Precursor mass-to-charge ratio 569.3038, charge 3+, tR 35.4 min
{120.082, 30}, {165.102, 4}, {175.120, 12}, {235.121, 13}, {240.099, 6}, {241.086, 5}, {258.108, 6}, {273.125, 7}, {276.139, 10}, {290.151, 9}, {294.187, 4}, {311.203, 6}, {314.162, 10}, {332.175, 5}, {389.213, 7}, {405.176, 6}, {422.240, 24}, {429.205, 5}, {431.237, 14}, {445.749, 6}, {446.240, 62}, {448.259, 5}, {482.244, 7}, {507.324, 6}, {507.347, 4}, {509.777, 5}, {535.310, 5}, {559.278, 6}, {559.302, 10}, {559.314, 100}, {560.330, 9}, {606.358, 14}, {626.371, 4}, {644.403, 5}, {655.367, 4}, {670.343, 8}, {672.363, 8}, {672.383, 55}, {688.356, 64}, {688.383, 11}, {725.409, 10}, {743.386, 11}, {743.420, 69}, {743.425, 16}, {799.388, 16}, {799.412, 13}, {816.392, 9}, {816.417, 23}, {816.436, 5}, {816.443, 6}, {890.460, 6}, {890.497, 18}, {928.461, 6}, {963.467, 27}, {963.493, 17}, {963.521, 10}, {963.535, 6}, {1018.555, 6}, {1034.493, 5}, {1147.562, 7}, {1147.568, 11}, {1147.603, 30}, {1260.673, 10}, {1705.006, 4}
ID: HPPVQLAFQEIGVDR [very strong, 99%]
Cleavages seen: 13 of 14
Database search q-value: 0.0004
Species: Mus musculus
Marked peaks: F immonium (120.082), y1 (175.120), b2 (235.121), internal-QE-H2O (240.099), internal-QE (258.108), y2 (290.151), b3-H2O (314.162), b3 (332.175), y3 (389.213), internal-FQE (405.176), internal-PPVQ (422.240), y4-NH3 (429.205), b4 (431.237), b8++ (445.749), y4 (446.240), y8++ (482.244), b9++ (509.777), b5 (559.302), y5 (559.314), internal-PPVQLA (606.358), b6-NH3 (655.367), y6-H2O (670.343), b6 (672.383), y6 (688.356), b7-H2O (725.409), b7 (743.420), y7-NH3 (799.388), y7 (816.417), b8 (890.497), y8 (963.493), b9 (1018.555), b10 (1147.603), b11 (1260.673)

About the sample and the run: The sample originates from Mus musculus. Mouse urinary proteins analysed by semiquantitative LC-MS/MS on a TripleTOF 5600. Sample details: material: urine. Proteins were digested with trypsin. Instrument used: TripleTOF 5600.